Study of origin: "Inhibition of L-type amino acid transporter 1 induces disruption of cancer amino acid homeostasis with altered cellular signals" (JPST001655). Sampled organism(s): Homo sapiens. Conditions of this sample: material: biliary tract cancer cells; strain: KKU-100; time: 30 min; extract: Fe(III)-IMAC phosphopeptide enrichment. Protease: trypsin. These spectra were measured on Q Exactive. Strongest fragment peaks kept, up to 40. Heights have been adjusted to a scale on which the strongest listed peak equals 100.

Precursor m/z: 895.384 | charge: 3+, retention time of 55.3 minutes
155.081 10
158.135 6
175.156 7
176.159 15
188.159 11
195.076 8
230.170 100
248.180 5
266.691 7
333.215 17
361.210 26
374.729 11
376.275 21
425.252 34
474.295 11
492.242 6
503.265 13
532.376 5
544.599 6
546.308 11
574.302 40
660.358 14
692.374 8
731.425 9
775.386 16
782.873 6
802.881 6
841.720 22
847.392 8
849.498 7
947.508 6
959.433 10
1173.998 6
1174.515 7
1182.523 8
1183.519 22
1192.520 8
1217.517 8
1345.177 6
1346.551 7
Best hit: (tmt)-MLGEDS(ph)DEEEEM(ox)DTSERK(tmt) (near certain)
Share of listed intensity explained: 55% | Bond coverage: 8 of 17 | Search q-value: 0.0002 | Taxon: Homo sapiens
Ion assignments: 230.170: cleaved tag, 266.691: y_2 2+, 333.215: a_1, 361.210: b_1, 374.729: y_4 2+, 376.275: y_1, 425.252: y_5 2+, 474.295: b_2, 532.376: y_2, 660.358: b_4, 731.425: y_4-NH3, 775.386: b_5, 849.498: y_5, 959.433: b_7-H3PO4, 1217.517: b_9-H3PO4, 1346.551: b_10-H3PO4